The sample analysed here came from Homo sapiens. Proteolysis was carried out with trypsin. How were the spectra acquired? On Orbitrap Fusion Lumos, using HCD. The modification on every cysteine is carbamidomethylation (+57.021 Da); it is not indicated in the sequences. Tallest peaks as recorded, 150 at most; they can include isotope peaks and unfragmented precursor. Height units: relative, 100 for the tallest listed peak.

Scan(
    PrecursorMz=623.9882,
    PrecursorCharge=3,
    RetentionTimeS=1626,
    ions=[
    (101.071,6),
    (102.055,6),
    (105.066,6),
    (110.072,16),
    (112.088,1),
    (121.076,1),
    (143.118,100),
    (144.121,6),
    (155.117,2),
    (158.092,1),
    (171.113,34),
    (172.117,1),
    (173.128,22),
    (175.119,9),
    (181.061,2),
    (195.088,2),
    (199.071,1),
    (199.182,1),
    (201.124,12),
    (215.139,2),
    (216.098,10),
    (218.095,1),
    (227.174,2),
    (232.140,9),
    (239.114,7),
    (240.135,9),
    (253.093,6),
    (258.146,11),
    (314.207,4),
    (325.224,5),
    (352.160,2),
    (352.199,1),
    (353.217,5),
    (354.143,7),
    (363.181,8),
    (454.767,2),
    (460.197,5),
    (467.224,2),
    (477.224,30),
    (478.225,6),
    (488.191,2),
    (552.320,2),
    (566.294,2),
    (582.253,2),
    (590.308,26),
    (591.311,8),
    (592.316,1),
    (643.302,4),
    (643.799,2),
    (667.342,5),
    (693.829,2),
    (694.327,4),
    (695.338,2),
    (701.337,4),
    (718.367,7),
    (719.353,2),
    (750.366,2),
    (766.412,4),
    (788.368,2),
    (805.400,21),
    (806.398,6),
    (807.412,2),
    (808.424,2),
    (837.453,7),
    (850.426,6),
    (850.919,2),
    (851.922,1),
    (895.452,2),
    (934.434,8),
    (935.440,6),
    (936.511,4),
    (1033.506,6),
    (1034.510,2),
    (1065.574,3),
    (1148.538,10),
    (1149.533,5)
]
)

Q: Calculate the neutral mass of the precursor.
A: The value is 1868.943 Da, the product of (m/z − 1.00728) and 3.

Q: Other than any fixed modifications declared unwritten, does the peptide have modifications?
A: Yes, it has deamidation on Q10.

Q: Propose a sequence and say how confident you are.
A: GLSILTHDVQ[+0.9840]SQLNMGR [0.99]

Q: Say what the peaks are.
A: 175.119 -> y1+ | 232.140 -> y2+ | 363.181 -> y3+ | 477.224 -> y4+ | 239.114 -> y4++ | 590.308 -> y5+ | 718.367 -> y6+ | 805.400 -> y7+ | 934.434 -> y8+ | 1033.506 -> y9+ | 1148.538 -> y10+ | 643.302 -> y11++ | 693.829 -> y12++ | 750.366 -> y13++ | 850.426 -> y15++ | 171.113 -> b2+ | 258.146 -> b3+ | 837.453 -> b8+ | 936.511 -> b9+ | 158.092 -> y1-NH3+ | 460.197 -> y4-NH3+ | 701.337 -> y6-NH3+ | 788.368 -> y7-NH3+ | 240.135 -> b3-H2O+ | 353.217 -> b4-H2O+ | 143.118 -> a2+ | 173.128 -> int(LS-CO) | 199.182 -> int(IL-CO) | 201.124 -> int(LS) | 215.139 -> int(LT) | 216.098 -> int(SQ) | 227.174 -> int(IL) | 253.093 -> int(HD) | 314.207 -> int(LSI) | 352.160 -> int(HDV) | 352.199 -> int(LTH) | 354.143 -> int(THD) | 467.224 -> int(LTHD) | 101.071 -> immonium Q | 110.072 -> immonium H | 112.088 -> immonium R-NH3 | 144.121 -> a2+ isotope | 172.117 -> b2+ isotope | 478.225 -> y4+ isotope | 591.311 -> y5+ isotope | 592.316 -> y5+ 2nd isotope | 643.799 -> y11++ isotope | 806.398 -> y7+ isotope | 935.440 -> y8+ isotope | 1034.510 -> y9+ isotope | 1149.533 -> y10+ isotope